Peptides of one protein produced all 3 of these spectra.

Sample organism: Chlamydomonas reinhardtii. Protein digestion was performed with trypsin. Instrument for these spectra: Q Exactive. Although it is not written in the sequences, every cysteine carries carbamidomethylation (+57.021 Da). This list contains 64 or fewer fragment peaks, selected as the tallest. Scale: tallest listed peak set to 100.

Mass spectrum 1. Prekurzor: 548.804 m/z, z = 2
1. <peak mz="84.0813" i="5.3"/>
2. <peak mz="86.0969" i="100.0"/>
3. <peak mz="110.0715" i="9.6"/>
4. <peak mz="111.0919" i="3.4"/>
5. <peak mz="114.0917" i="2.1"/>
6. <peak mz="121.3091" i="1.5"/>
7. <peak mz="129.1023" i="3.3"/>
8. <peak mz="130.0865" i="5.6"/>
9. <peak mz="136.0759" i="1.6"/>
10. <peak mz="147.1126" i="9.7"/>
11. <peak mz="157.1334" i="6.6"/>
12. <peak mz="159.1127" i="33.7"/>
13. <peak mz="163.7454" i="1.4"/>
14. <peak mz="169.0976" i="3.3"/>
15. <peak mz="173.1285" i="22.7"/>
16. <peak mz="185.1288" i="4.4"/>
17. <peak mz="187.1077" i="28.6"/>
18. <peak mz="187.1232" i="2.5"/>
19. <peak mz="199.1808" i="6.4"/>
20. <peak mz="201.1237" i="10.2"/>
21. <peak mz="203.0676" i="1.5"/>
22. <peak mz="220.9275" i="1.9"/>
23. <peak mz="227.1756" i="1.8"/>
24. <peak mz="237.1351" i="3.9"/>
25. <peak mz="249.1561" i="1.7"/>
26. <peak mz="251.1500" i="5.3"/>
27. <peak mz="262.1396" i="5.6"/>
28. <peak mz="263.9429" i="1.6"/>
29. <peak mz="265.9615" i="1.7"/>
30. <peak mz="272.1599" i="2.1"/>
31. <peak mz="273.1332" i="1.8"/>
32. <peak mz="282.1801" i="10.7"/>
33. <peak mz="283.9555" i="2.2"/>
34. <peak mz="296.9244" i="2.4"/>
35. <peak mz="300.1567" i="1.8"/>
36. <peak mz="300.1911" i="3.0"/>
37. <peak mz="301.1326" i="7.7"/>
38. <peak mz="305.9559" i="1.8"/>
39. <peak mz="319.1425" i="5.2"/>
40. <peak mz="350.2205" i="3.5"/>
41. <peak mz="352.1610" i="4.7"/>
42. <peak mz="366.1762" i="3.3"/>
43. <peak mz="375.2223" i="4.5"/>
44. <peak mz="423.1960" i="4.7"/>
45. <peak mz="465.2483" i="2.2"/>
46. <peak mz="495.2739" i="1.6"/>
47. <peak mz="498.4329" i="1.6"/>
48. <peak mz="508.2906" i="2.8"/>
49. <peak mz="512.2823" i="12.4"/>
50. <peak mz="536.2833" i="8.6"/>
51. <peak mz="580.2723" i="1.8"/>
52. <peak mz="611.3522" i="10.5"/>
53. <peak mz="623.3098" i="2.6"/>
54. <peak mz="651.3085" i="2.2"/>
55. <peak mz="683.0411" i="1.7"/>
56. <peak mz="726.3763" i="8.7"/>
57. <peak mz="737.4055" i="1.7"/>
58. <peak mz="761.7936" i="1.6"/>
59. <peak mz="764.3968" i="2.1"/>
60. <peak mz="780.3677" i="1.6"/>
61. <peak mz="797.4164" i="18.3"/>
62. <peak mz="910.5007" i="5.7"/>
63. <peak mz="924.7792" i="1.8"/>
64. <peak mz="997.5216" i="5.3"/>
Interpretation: VSLADVHLDK (confidence 99%)
Explained peaks: 147.1126 = y1 +K, 262.1396 = y2 +D, 375.2223 = y3 +L, 512.2823 = y4 +H, 611.3522 = y5 +V, 726.3763 = y6 +D, 797.4164 = y7 +A, 910.5007 = y8 +L, 997.5216 = y9 +S, 187.1077 = b2 +VS, 300.1911 = b3 +L, 129.1023 = y1-H2O, 130.0865 = y1-NH3, 169.0976 = b2-H2O, 282.1801 = b3-H2O, 159.1127 = a2, 157.1334 = int. LA-CO, 173.1285 = int. SL-CO, 185.1288 = int. LA, 201.1237 = int. SL, 237.1351 = int. VH, 251.1500 = int. HL, 272.1599 = int. SLA, 300.1567 = int. LAD, 350.2205 = int. VHL, 352.1610 = int. DVH, 366.1762 = int. HLD, 423.1960 = int. ADVH, 465.2483 = int. DVHL, 84.0813 = immonium K-NH3, 86.0969 = immonium L/I, 110.0715 = immonium H

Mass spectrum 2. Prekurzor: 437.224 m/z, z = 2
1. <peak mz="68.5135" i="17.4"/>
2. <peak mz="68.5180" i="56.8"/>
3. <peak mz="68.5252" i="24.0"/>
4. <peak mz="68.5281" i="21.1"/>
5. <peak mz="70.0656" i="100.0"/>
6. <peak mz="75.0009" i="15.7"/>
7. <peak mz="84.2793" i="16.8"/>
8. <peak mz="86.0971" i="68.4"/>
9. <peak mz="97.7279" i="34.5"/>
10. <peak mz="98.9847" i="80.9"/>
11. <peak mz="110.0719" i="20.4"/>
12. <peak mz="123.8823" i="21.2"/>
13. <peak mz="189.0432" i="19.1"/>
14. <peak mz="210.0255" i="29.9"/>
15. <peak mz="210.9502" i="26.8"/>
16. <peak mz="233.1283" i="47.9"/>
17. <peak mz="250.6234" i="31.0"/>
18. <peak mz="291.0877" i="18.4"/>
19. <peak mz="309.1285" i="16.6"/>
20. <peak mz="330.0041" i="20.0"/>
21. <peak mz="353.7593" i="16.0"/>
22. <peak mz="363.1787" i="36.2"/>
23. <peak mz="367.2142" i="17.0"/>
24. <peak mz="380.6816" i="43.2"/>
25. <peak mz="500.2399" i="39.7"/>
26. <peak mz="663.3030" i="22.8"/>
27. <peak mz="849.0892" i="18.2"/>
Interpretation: LPYHMGR (confidence 95%)
Explained peaks: 363.1787 = y3 +MGR, 500.2399 = y4 +H, 250.6234 = y4²⁺, 663.3030 = y5 +Y, 380.6816 = y6²⁺ +P, 70.0656 = immonium P, 86.0971 = immonium L/I, 110.0719 = immonium H

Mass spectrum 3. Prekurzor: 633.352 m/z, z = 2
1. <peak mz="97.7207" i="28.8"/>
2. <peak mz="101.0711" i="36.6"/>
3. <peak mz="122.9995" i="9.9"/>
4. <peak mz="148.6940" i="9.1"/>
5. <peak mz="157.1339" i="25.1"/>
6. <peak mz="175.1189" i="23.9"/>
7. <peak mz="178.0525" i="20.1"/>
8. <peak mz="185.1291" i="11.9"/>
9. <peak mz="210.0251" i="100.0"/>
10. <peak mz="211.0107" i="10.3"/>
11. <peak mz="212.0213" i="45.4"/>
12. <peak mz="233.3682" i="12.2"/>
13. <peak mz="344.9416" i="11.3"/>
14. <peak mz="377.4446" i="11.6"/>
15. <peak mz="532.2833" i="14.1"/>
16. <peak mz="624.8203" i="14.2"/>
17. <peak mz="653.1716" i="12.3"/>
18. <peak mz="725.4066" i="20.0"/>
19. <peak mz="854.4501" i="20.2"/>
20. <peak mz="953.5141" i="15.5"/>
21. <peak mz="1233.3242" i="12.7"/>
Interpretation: ALQVEAHTQLR (confidence 99%)
Explained peaks: 175.1189 = y1 +R, 725.4066 = y6, 854.4501 = y7 +E, 953.5141 = y8 +V, 185.1291 = b2 +AL, 532.2833 = y9-H2O²⁺, 157.1339 = a2, 101.0711 = immonium Q

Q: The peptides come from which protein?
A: Uncharacterized protein (CHLRE_06g254600v5, A0A2K3DM91).

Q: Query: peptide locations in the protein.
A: VSLADVHLDK (350-359), ALQVEAHTQLR (775-785), LPYHMGR (985-991).

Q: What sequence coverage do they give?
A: 28/999 residues (3%).